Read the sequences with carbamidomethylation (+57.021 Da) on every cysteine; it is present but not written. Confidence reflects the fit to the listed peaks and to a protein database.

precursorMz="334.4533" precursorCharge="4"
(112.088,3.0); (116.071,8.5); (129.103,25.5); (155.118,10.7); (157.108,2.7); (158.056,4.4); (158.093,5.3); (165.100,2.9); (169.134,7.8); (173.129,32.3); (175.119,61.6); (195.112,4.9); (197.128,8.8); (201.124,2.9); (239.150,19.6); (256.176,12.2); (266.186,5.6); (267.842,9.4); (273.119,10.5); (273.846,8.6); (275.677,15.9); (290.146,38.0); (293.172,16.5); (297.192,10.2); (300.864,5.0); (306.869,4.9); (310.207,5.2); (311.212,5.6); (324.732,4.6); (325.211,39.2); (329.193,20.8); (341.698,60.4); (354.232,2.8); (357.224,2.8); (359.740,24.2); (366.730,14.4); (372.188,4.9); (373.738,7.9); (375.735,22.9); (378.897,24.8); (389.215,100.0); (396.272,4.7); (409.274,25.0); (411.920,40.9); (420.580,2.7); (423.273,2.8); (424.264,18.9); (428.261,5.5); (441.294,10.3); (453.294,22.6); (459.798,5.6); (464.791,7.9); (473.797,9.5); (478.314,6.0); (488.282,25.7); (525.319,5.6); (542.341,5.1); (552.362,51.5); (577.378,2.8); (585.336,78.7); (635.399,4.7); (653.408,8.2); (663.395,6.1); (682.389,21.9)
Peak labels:
- 112.088: Imm-R-NH3
- 157.108: y1-H2O+
- 158.093: y1-NH3+
- 169.134: PV-CO internal
- 173.129: a2+
- 175.119: y1+
- 195.112: y3++
- 197.128: PV internal
- 201.124: b2+
- 256.176: VR internal
- 273.119: y2-NH3+
- 290.146: y2+
- 293.172: y5++
- 297.192: PAK internal
- 341.698: y6++
- 357.224: b3+
- 366.730: b7-H2O++
- 372.188: y3-NH3+
- 375.735: b7++
- 378.897: y10+++
- 389.215: y3+
- 411.920: y11+++
- 424.264: b8++
- 453.294: RPAK internal
- 464.791: b9-H2O++
- 473.797: b9++
- 488.282: y4+
- 525.319: b5+
- 585.336: y5+
- 635.399: b6-H2O+
- 653.408: b6+
- 682.389: y6+
Match: TVRPAKPPVVDR
Confidence: almost certain, 99%
Elemental formula: C59H103N19O16
Matched intensity: 66%
Bond coverage: 10 of 11
Protein match: STAM-binding protein (STAMBP, O95630)
Order not fixed by the main ion series: P4-A5

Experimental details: This one is from Homo sapiens. MS2 fragmentation method: HCD.